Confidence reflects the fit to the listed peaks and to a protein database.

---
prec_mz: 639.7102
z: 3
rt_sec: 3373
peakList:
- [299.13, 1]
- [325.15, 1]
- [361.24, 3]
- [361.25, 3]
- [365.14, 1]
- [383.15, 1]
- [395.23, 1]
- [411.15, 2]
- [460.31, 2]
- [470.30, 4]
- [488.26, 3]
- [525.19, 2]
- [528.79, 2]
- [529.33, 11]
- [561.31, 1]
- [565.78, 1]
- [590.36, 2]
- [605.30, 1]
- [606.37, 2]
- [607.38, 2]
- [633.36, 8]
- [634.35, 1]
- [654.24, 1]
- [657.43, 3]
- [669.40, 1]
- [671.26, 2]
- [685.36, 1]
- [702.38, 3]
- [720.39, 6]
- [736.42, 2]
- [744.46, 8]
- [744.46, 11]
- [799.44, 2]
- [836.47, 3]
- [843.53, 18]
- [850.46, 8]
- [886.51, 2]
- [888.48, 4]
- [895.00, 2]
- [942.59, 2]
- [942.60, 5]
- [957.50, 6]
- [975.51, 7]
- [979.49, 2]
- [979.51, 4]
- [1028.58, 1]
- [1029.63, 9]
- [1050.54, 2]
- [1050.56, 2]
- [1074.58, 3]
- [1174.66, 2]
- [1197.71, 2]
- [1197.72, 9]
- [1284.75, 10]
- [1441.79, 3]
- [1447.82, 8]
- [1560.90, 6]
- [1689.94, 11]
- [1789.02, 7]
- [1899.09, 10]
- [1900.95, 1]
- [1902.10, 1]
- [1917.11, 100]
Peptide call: KVEIYSPASVVSKPLATK
Conf.: 99%
Elemental formula: C88H149N21O26
Error: +5.5 ppm
Matched intensity: 77%
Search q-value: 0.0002
Precursor neutral mass: 1916.109 Da
Marked peaks: {"y5": 529.33, "y6": 657.43, "y7": 744.46, "y8": 843.53, "y9": 942.60, "y10": 1029.63, "y12": 1197.72, "y13": 1284.75, "y14": 1447.82, "y15": 1560.90, "y16": 1689.94, "y17": 1789.02, "y17^2": 895.00, "b4": 470.30, "b5": 633.36, "b6": 720.39, "b8": 888.48, "b9": 975.51, "b9^2": 488.26, "b10": 1074.58, "y12-H2O^2": 590.36, "y16-H2O^2": 836.47, "b6-H2O": 702.38, "b7-H2O": 799.44, "b9-H2O": 957.50, "b10-H2O^2": 528.79, "precursor": 1917.11}

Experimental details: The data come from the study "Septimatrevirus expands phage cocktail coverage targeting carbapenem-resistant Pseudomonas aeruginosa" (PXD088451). Proteins were cut into peptides with trypsin. Acquisition was done on timsTOF HT.